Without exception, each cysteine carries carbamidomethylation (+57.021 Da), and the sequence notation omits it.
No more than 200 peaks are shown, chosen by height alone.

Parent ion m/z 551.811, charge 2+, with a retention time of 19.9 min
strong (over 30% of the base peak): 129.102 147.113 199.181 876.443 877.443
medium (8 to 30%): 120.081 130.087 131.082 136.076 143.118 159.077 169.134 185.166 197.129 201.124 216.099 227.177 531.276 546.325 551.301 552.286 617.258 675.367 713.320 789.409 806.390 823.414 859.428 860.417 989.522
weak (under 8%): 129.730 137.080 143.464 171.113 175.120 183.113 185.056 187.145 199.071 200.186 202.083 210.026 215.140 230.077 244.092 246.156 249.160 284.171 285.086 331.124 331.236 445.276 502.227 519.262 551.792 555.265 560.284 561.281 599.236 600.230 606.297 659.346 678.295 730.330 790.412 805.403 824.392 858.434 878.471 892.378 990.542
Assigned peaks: y1 +K 147.113, y3 +AI 331.236, y4 +N 445.276, y5 +T 546.325, y6 +E 675.367, y7 +N 789.409, y8 +S 876.443, y9 +L 989.522, b2 +IL 227.177, y1-H2O 129.102, y1-NH3 130.087, y8-H2O 858.434, a2 199.181, internal-LS-H2O 183.113, internal-LS 201.124, internal-SN 202.083, internal-TN 216.099, internal-NE 244.092, internal-SNE 331.124, a2 13C 200.186, y7 13C 790.412, y8 13C 877.443
Top hit: ILSNETNAIK [99%]
Mods: none
Molecular formula: C47H83N13O17
Calculated mass: 1101.6030 Da
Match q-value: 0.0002
Measured neutral mass: 1101.607 Da
Order taken from the database: A8-I9

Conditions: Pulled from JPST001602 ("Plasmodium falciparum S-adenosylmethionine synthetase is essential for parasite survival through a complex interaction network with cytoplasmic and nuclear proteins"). Sample details: organism: Plasmodium falciparum; strain: NF54; extract: streptavidin pull-down of biotinylated proteins; method: nanoLC-MS/MS Orbitrap Exploris 480 DDA positive mode. Digestion was done with trypsin. Peptide fragmentation: HCD.